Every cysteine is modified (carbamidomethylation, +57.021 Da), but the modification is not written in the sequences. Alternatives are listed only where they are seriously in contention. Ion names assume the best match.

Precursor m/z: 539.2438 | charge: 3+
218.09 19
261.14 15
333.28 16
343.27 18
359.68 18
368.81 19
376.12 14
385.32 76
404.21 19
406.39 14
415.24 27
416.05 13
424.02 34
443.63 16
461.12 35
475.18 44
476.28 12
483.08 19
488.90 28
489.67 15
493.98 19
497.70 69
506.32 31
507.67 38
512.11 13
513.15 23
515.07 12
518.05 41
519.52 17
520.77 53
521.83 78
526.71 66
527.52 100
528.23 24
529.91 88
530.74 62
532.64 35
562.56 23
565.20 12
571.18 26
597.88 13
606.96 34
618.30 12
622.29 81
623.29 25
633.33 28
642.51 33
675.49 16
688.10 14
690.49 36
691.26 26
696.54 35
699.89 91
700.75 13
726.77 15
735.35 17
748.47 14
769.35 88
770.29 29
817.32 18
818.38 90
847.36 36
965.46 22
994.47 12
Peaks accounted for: 218.09: y2 +AK, 333.28: y3 +D, 404.21: y4 +A, 475.18: y5 +A, 769.35: y7 +FM(ox), 385.32: y7++, 526.71: y10++ +GPQ, 696.54: y13++ +PQD, 565.20: b5, 847.36: b8 +GPQ, 424.02: b8++, 571.18: b10++ +FM(ox), 606.96: b11++ +A, 642.51: b12++ +A, 699.89: b13++ +D, 735.35: b14++ +A, 415.24: b8-H2O++, 597.88: b11-H2O++, 633.33: b12-H2O++, 488.90: b9-H2O++ or y9-H2O++, 497.70: y9++ or b9++, 622.29: y6 or b6, 994.47: y9 or b9, 476.28: y5 13C, 770.29: y7 13C
Peptide call: SHPQDGPQFM(ox)AADAK
ID confidence: 99%
Modifications: oxidation on M10
Calculated monoisotopic mass: 1614.7097 Da
Explained intensity: 45%
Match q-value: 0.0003
Protein match: Thioredoxin domain-containing protein (KP509_36G009200, A0A8T2QAN1)
Location: 80-94
Organism: Ceratopteris richardii
Neutral mass: 1614.710 Da

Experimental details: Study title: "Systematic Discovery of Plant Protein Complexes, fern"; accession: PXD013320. Sample source (organism): Ceratopteris richardii. Experimental condition: run type: fraction series; material: frond extract; extract: native extract, size exclusion chromatography. Protease: trypsin. Instrument of acquisition: Orbitrap Fusion. Fragments were measured at unit resolution, so match them within 0.5 m/z.